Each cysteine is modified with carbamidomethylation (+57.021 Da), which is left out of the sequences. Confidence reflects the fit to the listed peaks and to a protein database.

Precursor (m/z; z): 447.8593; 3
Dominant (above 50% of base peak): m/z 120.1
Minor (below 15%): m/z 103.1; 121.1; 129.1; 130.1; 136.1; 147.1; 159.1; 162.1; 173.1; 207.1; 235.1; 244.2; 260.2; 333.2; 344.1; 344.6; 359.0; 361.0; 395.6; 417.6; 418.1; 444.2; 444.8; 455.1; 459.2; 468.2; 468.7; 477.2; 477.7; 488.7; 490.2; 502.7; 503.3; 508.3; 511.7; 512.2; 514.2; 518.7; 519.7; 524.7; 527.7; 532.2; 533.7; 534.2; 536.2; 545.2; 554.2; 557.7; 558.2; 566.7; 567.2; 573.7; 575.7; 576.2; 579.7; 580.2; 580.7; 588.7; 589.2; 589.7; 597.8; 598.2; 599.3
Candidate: KVVS(+79.97)Y(+79.97)PLSTST
Certainty: 40%
Alternative assignments: KVVSY(+79.97)PLS(+79.97)TST (prob. 20%); KVVS(+79.97)YPLS(+79.97)TST (prob. 15%); KVVSY(+79.97)PLST(+79.97)ST (prob. 10%)
Measured neutral mass: 1340.556 Da
Fragment assignments, assuming the first:
y1: 120.1
y2: 207.1
b6++: 417.6
b4-NH3: 477.2

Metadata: Sampled organism(s): Oryza sativa. Sample conditions: strain: Zhonghua 11 (japonica); material: seedlings; extract: anti-FLAG immunoprecipitation, in-gel trypsin digest. For these measurements the instrument was LTQ Orbitrap Velos. Low-resolution MS/MS; allow 0.5 m/z on fragment masses.